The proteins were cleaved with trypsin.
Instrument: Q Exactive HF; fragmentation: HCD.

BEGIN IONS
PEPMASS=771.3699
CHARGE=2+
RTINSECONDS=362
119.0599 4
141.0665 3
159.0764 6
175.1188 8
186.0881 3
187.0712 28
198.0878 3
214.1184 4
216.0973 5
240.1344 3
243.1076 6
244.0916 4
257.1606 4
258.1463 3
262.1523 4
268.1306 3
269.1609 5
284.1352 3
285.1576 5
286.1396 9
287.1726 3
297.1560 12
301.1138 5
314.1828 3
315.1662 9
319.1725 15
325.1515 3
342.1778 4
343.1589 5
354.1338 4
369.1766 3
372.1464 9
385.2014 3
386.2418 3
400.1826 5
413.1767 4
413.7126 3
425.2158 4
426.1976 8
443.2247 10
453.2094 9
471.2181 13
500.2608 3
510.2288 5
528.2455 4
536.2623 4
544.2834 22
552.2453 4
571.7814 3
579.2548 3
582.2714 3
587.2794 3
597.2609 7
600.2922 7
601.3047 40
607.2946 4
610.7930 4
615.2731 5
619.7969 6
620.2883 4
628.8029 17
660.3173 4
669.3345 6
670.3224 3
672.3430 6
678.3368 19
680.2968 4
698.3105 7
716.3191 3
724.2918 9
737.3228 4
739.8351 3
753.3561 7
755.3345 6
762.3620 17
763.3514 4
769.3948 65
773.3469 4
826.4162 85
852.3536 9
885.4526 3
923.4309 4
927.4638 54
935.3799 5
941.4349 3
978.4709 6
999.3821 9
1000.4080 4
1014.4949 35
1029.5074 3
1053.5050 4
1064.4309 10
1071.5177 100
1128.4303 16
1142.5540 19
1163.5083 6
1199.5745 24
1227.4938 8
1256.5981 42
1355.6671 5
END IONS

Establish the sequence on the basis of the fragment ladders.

The precursor is at m/z 771.3699, its charge is 2+, and its neutral mass is 1540.725 Da.

y ladder as read from the C-terminus, with water plus a proton (19.018) as the base:
y1 175.1188: +156.1010 = R
y2 262.1523: +87.0335 = S
y3 319.1725: +57.0202 = G
y5 544.2834: +225.1109 = a gap, perhaps P + Q
y6 601.3047: +57.0213 = G
y7 672.3430: +71.0383 = A
y8 769.3948: +97.0518 = P
y9 826.4162: +57.0214 = G
y10 927.4638: +101.0476 = T
y11 1014.4949: +87.0311 = S
y12 1071.5177: +57.0228 = G
y13 1142.5540: +71.0363 = A
y14 1199.5745: +57.0205 = G
y15 1256.5981: +57.0236 = G
y16 1355.6671: +99.0690 = V
Subtracting the last y ion from MH+: 186.07 = a gap, perhaps W, or A + D, or E + G

b series, read from the N-terminus, beginning at a proton (1.007):
b 187.0712: +186.0639 = a gap, perhaps W, or A + D, or E + G
b 286.1396: +99.0684 = V
b 343.1589: +57.0193 = G
b 400.1826: +57.0237 = G
b 471.2181: +71.0355 = A
b 528.2455: +57.0274 = G
b 615.2731: +87.0276 = S
b 716.3191: +101.0460 = T
b 773.3469: +57.0278 = G
b 941.4349: +168.0880 = a gap, perhaps A + P

Combined: [186.0639]VGGAGSTGPAG[225.1109]GSR. These steps give only the mass of each gap.

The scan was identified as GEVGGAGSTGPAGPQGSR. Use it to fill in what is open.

186.0639: GE, 186.064 by calculation
225.1109: PQ, 225.111 by calculation
The peptide's calculated mass is 1540.723 Da.

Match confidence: near certain
Interpreted peaks: y12 (1071.5177), y9 (826.4162), y8 (769.3948), y10 (927.4638), y15 (1256.5981), y6 (601.3047), y11 (1014.4949), b2 (187.0712), y14 (1199.5745), y5 (544.2834), y13 (1142.5540), y16^2 (678.3368), p-18^2 (762.3620), y15^2 (628.8029), y3 (319.1725), b6 (471.2181), a6 (443.2247), b3 (286.1396), b6-18 (453.2094), y1 (175.1188), b9-18 (698.3105), b8-18 (597.2609), y14^2 (600.2922), y15-18^2 (619.7969), a2 (159.0764), y16-18^2 (669.3345), b10-18 (755.3345), y7 (672.3430), internal-GGAG (243.1076), b8 (615.2731), b4 (343.1589), y16 (1355.6671), b5 (400.1826), b7-18 (510.2288), internal-VGGA (285.1576), y12-18 (1053.5050), b7 (528.2455), y2 (262.1523), internal-VGG (214.1184), y15-17^2 (620.2883), b10 (773.3469), y12^2 (536.2623), b9 (716.3191), y13^2 (571.7814), a8 (587.2794), b4-18 (325.1515), a3 (258.1463), b12 (941.4349), y9^2 (413.7126), b3-18 (268.1306), internal-QG (186.0881)
Likely also present: AGSVVEM(ox)QGDEM(ox)TR/2 at m/z 771.33, with b3 (216.0973), b4 (315.1662), y4 (552.2453), y6 (724.2918), y7 (852.3536), y8 (999.3821), y9 (1128.4303), y10 (1227.4938)